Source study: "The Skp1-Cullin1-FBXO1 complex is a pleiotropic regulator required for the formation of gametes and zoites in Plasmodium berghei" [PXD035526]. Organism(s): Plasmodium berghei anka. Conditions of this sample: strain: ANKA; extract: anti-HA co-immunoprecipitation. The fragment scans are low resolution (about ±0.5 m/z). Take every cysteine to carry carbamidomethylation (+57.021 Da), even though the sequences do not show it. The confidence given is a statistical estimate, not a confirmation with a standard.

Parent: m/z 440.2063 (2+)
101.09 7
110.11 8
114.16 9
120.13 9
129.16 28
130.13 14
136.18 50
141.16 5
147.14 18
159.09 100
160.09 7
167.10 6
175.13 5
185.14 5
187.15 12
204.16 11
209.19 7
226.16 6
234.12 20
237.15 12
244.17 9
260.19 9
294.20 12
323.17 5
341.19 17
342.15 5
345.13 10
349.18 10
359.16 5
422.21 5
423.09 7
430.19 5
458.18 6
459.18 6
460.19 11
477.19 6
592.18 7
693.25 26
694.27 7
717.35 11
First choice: GETN(+0.98)KN(+0.98)SK
Reliability: 99%
Mods: deamidation on N4 and deamidation on N6
Theoretical neutral mass: 878.3981 Da
Cleavages seen: 6 of 7
Annotation: 159.09 = a_2 | 129.16 = y_1-H2O | 693.25 = y_6 | 234.12 = y_2 | 147.14 = y_1 | 187.15 = b_2 | 460.19 = y_4-NH3 | 349.18 = y_3 | 260.19 = a_3 | 694.27 = y_6 iso1 | 592.18 = y_5 | 477.19 = y_4 | 459.18 = y_4-H2O